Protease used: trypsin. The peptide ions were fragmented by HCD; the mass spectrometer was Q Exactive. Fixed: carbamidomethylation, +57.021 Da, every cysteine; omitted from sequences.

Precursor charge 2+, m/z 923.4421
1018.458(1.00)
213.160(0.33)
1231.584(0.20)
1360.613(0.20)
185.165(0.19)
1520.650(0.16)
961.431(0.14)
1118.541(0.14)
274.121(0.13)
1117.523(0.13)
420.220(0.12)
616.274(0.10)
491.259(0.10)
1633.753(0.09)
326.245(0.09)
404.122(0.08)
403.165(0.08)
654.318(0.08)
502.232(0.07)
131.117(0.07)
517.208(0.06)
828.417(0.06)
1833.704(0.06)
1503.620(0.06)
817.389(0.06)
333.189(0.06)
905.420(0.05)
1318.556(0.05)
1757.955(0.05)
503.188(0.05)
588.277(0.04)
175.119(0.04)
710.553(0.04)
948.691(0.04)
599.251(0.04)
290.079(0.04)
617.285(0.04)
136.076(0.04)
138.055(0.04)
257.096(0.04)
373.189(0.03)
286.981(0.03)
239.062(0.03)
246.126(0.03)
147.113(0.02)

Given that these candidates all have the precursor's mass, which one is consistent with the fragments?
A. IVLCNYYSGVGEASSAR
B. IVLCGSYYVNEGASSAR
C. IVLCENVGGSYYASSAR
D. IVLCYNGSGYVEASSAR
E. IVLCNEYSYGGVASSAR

IVLCENVGGSYYASSAR, labeled C.

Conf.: 0.99
Peaks accounted for: imm(Y) at 136.08 | y1 at 175.12 | a2 at 185.17 | b2 at 213.16 | internal LC-CO at 246.13 | internal LC at 274.12 | internal CE at 290.08 | b3 at 326.25 | y3 at 333.19 | internal VLC at 373.19 | internal LCE at 403.17 | internal CEN at 404.12 | y4 at 420.22 | y5 at 491.26 | internal VLCE at 502.23 | internal CENV at 503.19 | internal LCEN at 517.21 | y6 at 654.32 | y7 at 817.39 | b7 at 828.42 | y9 at 961.43 | y10 at 1018.46 | y11 at 1117.52 | y12 at 1231.58 | y13 at 1360.61 | y14-NH3 at 1503.62 | y14 at 1520.65 | y15 at 1633.75